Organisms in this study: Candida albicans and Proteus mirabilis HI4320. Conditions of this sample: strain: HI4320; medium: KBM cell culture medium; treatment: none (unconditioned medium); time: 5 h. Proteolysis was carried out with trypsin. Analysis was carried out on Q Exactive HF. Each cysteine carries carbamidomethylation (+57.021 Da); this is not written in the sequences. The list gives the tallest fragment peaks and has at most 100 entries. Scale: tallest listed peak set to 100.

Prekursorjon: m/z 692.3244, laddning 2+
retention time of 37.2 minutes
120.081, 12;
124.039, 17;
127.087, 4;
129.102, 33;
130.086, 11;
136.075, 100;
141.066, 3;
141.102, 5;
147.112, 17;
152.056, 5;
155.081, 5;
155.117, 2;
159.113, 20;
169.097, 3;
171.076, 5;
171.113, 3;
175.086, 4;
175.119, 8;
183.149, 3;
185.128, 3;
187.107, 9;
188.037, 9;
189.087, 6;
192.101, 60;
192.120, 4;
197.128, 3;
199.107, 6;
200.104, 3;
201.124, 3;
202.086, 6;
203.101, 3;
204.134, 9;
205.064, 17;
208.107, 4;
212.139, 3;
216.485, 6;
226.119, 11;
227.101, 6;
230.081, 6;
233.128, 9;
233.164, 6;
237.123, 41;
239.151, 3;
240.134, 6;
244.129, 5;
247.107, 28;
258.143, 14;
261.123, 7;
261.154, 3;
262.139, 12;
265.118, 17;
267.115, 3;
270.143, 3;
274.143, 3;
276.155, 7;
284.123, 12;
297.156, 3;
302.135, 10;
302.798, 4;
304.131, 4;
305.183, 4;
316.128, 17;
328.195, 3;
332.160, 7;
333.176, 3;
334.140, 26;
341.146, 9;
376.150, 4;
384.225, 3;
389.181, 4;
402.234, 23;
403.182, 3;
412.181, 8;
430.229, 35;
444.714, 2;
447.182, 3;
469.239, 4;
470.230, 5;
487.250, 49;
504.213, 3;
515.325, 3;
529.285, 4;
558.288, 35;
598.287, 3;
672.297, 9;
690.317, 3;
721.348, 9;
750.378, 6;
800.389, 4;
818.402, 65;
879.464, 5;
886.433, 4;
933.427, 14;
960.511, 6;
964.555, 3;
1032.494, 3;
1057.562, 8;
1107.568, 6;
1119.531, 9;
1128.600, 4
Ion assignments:
m/z 127.09: GP-CO internal
m/z 129.10: y1-H2O
m/z 130.09: y1-NH3
m/z 136.08: imm Y
m/z 141.10: PA-CO internal
m/z 147.11: y1
m/z 155.08: GP internal
m/z 159.11: SV-CO internal
m/z 169.10: PA internal
m/z 171.08: TS-H2O internal
m/z 187.11: SV internal
m/z 189.09: TS internal
m/z 226.12: AGP internal
m/z 233.13: PY-CO internal
m/z 237.12: a2
m/z 244.13: y2-H2O
m/z 247.11: b2-H2O
m/z 261.12: PY internal
m/z 262.14: y2
m/z 265.12: b2
m/z 284.12: PAD internal
m/z 297.16: AGPA internal
m/z 302.14: SVD internal
m/z 332.16: PYA internal
m/z 333.18: y3
m/z 334.14: b3-H2O
m/z 341.15: GPAD internal
m/z 376.15: DPY internal
m/z 389.18: PYAG internal
m/z 403.18: TSVD internal
m/z 430.23: y4
m/z 469.24: y5-H2O
m/z 487.25: y5
m/z 558.29: y6
m/z 721.35: y7
m/z 800.39: y8-H2O
m/z 818.40: y8
m/z 933.43: y9
m/z 1032.49: y10
m/z 1119.53: y11
Top hit: YTSVDPYAGPADK
Posterior probability: 0.99
Other contenders: nothing close
Modified residues: none
Elemental formula: C62H90N14O22
Mass error: -0.8 ppm
Explained intensity: 62%
Measured neutral mass: 1382.634 Da
Order not fixed by the main ion series: Y1-T2